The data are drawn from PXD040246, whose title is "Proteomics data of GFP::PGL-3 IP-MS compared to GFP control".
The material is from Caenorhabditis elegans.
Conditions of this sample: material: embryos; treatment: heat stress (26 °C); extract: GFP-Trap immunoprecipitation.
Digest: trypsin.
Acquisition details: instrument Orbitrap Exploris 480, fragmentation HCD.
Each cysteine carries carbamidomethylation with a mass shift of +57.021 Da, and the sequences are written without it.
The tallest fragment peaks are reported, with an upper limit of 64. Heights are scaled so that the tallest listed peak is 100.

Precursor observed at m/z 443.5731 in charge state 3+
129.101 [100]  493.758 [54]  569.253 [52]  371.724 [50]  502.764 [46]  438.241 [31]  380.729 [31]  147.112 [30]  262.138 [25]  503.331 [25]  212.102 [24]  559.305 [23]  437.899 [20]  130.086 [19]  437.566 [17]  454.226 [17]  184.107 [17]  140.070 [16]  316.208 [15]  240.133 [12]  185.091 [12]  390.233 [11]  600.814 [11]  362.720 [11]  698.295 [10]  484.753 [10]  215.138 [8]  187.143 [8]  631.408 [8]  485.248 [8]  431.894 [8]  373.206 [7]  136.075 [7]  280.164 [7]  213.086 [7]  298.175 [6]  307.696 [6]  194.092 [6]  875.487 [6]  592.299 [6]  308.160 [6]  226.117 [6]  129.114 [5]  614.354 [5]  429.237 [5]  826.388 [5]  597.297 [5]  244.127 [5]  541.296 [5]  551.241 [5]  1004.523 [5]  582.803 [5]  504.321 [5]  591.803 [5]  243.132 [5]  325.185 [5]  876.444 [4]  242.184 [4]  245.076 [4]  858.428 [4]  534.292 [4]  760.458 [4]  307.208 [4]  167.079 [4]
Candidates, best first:
* QT(-18.01)IEDEKLKDK [strong]
Theoretical neutral mass: 1327.6983 Da
Precursor error: -0.7 ppm
Intensity explained: 78%
Bond coverage: 9 of 10
Organism: Caenorhabditis elegans
Peak annotations:
y(1) +K: 147.112
y(2) +D: 262.138
y(3) +K: 390.233
y(5) +KL: 631.408
y(5)++: 316.208
y(6) +E: 760.458
y(6)++: 380.729
y(7) +D: 875.487
y(7)++: 438.241
y(8) +E: 1004.523
y(8)++: 502.764
y(9)++ +I: 559.305
b(2) +QT(-18.01): 212.102
b(3) +I: 325.185
b(4) +E: 454.226
b(5) +D: 569.253
b(6) +E: 698.295
b(7) +K: 826.388
b(9)++ +LK: 534.292
b(10)++ +D: 591.803
y(1)-H2O: 129.101
y(1)-NH3: 130.086
y(2)-H2O: 244.127
y(3)-NH3: 373.206
y(5)-NH3++: 307.696
y(6)-H2O++: 371.724
y(7)-H2O++: 429.237
y(8)-H2O++: 493.758
b(2)-H2O: 194.092
b(3)-NH3: 308.160
b(5)-H2O: 551.241
b(10)-H2O++: 582.803
a(2): 184.107
prec-H2O+++: 437.566
prec-NH3+++: 437.899
int IE-CO: 215.138
int KL: 242.184
int IE: 243.132
int ED: 245.076
b(10)++ isotope: 592.299